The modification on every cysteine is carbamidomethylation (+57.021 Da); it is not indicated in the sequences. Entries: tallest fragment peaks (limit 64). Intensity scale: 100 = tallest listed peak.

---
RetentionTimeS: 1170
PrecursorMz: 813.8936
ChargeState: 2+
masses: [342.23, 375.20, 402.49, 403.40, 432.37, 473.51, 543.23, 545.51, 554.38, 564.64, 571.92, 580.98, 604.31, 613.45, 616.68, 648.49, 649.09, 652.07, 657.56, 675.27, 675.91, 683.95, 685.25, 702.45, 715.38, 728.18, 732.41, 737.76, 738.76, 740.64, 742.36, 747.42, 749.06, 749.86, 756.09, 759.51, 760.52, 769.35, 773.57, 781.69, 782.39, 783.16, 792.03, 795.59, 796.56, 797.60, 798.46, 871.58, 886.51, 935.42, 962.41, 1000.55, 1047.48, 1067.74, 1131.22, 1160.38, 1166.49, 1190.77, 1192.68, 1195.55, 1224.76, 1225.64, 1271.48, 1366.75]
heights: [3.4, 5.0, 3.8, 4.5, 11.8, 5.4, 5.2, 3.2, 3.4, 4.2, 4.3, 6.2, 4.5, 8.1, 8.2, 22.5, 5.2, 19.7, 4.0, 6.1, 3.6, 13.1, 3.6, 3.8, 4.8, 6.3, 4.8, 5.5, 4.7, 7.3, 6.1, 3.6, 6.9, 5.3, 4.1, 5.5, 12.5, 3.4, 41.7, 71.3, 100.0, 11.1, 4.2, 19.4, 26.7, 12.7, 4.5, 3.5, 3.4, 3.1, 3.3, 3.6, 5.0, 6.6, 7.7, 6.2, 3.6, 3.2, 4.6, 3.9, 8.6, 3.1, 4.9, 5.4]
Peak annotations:
* 432.37 = y4
* 402.49 = y7++
* 1224.76 = y10
* 648.49 = y11++
* 1366.75 = y12
* 683.95 = y12++
* 740.64 = y13++
* 403.40 = b4
* 1195.55 = b10
* 1047.48 = y9-NH3
* 935.42 = b8-NH3
* 796.56 = a7
* 1225.64 = y10 isotope
Sequence: FLAACNM[Oxidation]KNEGTVR
Reliability: 0.90
Formula: C67H111N21O22S2; Monoisotopic mass: 1625.7654 Da; Intensity explained: 19%; Bonds covered: 6 of 13; From protein: C3H1-type domain-containing protein (Tb11.46.0009, Q386W1); Residues: 276-289; Measured neutral mass: 1625.773 Da; Residues the ladder does not order: C5-M7, K8-E10, G11-R14

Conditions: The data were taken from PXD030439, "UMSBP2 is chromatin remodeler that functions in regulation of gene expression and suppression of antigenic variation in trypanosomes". Sample organism: Trypanosoma brucei. Conditions of this sample: material: cell lysate; treatment: affinity pull-down with TbUMSBP2 bait; extract: high-salt eluate, SDS-PAGE gel band, tryptic digest. Peptides were produced with trypsin as the protease. How were the spectra acquired? On LTQ Orbitrap, using CID. Fragment m/z values are accurate only to about 0.5.